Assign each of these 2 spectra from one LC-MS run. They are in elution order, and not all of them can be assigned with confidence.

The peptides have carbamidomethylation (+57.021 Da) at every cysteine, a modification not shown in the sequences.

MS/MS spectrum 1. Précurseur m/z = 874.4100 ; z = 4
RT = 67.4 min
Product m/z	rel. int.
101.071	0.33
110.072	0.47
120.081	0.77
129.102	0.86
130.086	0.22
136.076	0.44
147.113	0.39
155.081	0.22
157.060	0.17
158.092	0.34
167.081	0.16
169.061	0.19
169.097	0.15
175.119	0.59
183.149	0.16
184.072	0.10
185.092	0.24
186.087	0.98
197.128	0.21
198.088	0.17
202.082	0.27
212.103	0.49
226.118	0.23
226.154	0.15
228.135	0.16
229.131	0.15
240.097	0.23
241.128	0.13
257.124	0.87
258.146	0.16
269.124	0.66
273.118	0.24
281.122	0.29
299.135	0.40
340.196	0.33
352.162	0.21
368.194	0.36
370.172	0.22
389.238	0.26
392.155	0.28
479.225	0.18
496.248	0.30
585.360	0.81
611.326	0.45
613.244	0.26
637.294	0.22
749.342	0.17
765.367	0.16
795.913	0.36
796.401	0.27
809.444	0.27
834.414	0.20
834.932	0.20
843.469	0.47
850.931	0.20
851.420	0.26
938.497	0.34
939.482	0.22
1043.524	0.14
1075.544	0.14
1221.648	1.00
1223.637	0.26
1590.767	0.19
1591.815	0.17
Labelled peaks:
147.113  y1 +K
389.238  y3 +LE
585.360  y5 +PV
809.444  y7 +SH
938.497  y8 +E
1221.648  y11 +PSV
611.326  y11 2+
795.913  y15 2+
1043.524  y20 2+
186.087  b2 +NA
257.124  b3 +A
129.102  y1-H2O
130.086  y1-NH3
258.146  y2-H2O
850.931  y16-H2O 2+
851.420  y16-NH3 2+
169.061  b2-NH3
240.097  b3-NH3
158.092  a2
229.131  a3
155.081  PG internal
167.081  SP-H2O internal
169.097  AP internal
184.072  SN-H2O internal
185.092  SP internal
197.128  PV internal
202.082  SN internal
212.103  PN internal
226.118  QP internal
228.135  VQ internal
269.124  PGN internal
273.118  GQS internal
281.122  NSP-H2O internal
299.135  NSP internal
368.194  PGNV internal
370.172  PNSA internal
496.248  PGNVQ internal
637.294  PSVESH internal
101.071  Q immonium
110.072  H immonium
120.081  F immonium
Top hit: NAAFGQSGGAGSDSNSPGNVQPNSAPSVESHPVLEK as its M+1 isotope
Est. probability: 55%
Other candidates: NAAFGQSGGAGSDSN[+0.9840]SPGNVQPNSAPSVESHPVLEK, 20%; NAAFGQ[+0.9840]SGGAGSDSNSPGNVQPNSAPSVESHPVLEK, 10%

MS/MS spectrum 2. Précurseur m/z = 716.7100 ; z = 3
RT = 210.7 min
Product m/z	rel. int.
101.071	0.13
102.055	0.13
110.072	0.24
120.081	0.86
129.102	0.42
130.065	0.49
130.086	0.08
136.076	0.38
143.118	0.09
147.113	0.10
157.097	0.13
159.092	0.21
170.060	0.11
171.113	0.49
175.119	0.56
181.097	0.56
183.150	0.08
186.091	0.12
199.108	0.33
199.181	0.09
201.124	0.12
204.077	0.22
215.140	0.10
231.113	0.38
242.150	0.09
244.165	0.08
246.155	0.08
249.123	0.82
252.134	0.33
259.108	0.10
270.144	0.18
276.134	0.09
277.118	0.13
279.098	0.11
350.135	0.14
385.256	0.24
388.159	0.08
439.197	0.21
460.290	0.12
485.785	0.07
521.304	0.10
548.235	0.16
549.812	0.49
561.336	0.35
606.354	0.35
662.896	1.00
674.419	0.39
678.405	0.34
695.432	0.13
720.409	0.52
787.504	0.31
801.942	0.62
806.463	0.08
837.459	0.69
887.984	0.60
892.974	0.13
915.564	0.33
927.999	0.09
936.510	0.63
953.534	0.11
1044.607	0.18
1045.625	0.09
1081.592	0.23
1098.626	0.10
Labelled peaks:
175.119  y1 +R
385.256  y3 +PL
695.432  y6 +PGR
485.785  y8 2+ +FQ
521.304  y9 2+ +A
1098.626  y10 +G
549.812  y10 2+
606.354  y11 2+ +L
662.896  y12 2+ +L
720.409  y13 2+ +D
801.942  y14 2+ +Y
837.459  y15 2+ +A
887.984  y16 2+ +T
936.510  y17 2+ +P
277.118  b2 +EF
678.405  y6-NH3
806.463  y7-NH3
953.534  y8-NH3
1081.592  y10-NH3
927.999  y17-NH3 2+
259.108  b2-H2O
102.055  a1
249.123  a2
143.118  LG-CO internal
171.113  LG internal
181.097  PT-H2O internal
199.108  PT internal
242.150  LGA internal
252.134  PTA-H2O internal
270.144  PTA internal
276.134  FQ internal
279.098  YD internal
350.135  AYD internal
548.235  PTAYD internal
101.071  Q immonium
120.081  F immonium
136.076  Y immonium
Top hit: EFPTAYDLLGAFQPGRPLR
Est. probability: 99%

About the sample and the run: The analysed material came from Homo sapiens. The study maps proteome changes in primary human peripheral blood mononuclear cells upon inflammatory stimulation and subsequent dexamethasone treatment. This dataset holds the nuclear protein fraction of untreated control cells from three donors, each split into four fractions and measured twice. Recorded for this sample: material: peripheral blood mononuclear cells; treatment: untreated control; extract: nuclear proteins; method: Q Exactive LC-MS/MS. The digest was prepared with trypsin. Dissociation method: HCD.